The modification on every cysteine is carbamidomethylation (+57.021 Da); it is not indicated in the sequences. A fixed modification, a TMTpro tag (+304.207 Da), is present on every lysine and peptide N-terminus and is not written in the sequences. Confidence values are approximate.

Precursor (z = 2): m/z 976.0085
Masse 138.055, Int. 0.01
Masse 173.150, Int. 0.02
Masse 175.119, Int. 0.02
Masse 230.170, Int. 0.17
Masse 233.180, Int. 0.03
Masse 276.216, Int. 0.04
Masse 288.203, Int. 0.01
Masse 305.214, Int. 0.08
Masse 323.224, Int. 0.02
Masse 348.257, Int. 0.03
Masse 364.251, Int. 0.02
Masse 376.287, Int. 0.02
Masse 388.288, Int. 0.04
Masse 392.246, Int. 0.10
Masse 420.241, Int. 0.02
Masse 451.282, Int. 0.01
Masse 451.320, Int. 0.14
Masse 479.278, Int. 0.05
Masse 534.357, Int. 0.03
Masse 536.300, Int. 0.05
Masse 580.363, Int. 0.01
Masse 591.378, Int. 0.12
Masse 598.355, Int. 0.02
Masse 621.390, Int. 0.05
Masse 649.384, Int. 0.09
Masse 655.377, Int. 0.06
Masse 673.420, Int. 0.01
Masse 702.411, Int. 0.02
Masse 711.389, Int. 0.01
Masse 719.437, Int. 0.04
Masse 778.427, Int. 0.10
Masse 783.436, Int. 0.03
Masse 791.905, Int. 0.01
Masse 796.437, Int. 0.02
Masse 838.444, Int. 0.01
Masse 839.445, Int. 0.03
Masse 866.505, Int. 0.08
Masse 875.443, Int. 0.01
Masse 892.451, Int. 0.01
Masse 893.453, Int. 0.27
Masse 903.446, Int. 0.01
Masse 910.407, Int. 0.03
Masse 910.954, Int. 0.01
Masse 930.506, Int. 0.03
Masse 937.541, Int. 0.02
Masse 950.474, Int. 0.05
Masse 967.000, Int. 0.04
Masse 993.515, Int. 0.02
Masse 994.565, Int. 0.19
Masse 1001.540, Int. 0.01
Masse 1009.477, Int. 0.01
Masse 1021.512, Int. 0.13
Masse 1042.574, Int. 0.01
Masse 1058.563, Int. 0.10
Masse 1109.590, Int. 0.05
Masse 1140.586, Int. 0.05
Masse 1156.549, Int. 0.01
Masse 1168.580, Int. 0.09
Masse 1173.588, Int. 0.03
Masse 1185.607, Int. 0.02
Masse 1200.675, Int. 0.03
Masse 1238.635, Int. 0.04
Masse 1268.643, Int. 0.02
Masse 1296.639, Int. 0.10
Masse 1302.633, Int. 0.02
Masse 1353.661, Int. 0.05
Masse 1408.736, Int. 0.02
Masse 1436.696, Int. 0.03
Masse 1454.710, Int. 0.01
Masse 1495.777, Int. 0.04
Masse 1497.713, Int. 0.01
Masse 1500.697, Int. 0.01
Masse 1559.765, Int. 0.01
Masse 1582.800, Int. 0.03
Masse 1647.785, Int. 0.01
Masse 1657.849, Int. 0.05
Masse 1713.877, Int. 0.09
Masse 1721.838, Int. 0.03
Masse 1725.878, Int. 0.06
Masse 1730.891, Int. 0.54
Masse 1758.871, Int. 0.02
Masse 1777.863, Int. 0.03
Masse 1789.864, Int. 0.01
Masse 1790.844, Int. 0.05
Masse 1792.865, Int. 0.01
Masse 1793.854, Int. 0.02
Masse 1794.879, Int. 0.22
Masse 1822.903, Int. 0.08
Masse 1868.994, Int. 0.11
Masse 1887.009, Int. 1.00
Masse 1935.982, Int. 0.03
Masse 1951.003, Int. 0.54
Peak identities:
* 305.21 = intact tag
* 364.25 = a1
* 392.25 = b1
* 451.28 = a2
* 451.32 = y1
* 479.28 = b2
* 534.36 = y2-CH4SO
* 536.30 = b3
* 591.38 = y3-CH4SO
* 598.36 = y2
* 621.39 = a4
* 649.38 = b4
* 655.38 = y3
* 719.44 = y4-CH4SO
* 778.43 = b5
* 783.44 = y4
* 866.51 = y5-CH4SO
* 875.44 = b6-H2O
* 893.45 = b6
* 930.51 = y5
* 937.54 = y6-CH4SO
* 950.47 = b7
* 967.00 = parent-H2O++
* 993.52 = a8
* 994.57 = y7-CH4SO
* 1001.54 = y6
* 1021.51 = b8
* 1058.56 = y7
* 1109.59 = y8-CH4SO
* 1140.59 = a9
* 1168.58 = b9
* 1173.59 = y8
* 1238.64 = y9-CH4SO
* 1268.64 = a10
* 1296.64 = b10
* 1302.63 = y9
* 1353.66 = b11
* 1408.74 = y11-CH4SO
* 1436.70 = b12-CH4SO
* 1495.78 = y12-CH4SO
* 1500.70 = b12
* 1559.77 = y12
* 1951.00 = parent
Best candidate: SSGIEN[Deamidated]GAFQGM[Oxidation]K (almost certain, 99%)
Modified residues: deamidation on N6 and oxidation on M12; Formula: C71[13C]14H137N17[15N]4O28S; Precursor error: +0.6 ppm; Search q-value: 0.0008; Protein match: Decorin (DCN, A0A9F2R0L6); Taxon: Python bivittatus; Residues whose order the peaks leave open: none

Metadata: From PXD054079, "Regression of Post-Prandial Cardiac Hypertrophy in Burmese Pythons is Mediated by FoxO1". Organism of origin: Python bivittatus. Recorded for this sample: material: heart ventricle tissue; mixed: pooled feeding timepoints (TMT multiplex). The digestion used trypsin. The instrument in this experiment was Q Exactive HF-X. Fragment m/z values are singly charged equivalents where a charge could be assigned, and as recorded otherwise.